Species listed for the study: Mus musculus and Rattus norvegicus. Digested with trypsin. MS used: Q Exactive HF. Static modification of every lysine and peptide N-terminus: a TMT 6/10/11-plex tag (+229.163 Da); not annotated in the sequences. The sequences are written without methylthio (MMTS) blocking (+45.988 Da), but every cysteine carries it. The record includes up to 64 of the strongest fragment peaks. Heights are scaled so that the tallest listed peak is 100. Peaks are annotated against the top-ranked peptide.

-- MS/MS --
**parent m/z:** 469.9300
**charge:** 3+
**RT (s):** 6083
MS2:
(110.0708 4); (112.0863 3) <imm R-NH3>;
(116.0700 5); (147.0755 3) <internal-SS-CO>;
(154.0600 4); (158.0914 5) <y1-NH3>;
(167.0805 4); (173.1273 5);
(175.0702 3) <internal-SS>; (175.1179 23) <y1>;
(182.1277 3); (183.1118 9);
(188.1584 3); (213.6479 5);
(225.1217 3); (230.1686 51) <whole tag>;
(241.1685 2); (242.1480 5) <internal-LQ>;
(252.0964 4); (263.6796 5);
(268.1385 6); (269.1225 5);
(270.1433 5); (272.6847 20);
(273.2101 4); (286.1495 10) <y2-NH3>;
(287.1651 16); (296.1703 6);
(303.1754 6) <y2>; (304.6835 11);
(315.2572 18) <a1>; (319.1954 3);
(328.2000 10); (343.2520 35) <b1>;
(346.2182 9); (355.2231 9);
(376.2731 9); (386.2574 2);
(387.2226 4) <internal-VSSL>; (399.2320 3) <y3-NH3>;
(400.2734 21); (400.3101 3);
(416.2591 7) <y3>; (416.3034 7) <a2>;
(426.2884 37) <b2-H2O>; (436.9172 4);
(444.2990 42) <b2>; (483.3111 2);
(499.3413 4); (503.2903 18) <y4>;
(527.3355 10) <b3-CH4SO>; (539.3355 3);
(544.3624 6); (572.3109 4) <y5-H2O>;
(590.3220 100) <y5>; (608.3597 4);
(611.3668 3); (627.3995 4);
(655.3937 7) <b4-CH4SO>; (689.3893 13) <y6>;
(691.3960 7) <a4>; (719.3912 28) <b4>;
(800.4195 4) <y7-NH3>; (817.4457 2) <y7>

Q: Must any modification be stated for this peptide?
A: Yes, the peptide carries oxidation on M3.

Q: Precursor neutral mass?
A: 1406.768 Da; that is (m/z − 1.00728) times 3.

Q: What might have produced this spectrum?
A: LTM(ox)QVSSLQR
Estimated confidence: 0.99

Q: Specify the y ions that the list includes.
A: y1, y2, y3, y4, y5, y6 and y7.

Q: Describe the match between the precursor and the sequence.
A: Expected m/z 469.9324; deviation -5.2 ppm.

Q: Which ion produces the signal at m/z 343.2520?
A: The peak at m/z 343.2520 belongs to b1, i.e. the first residue (L), charge 1+.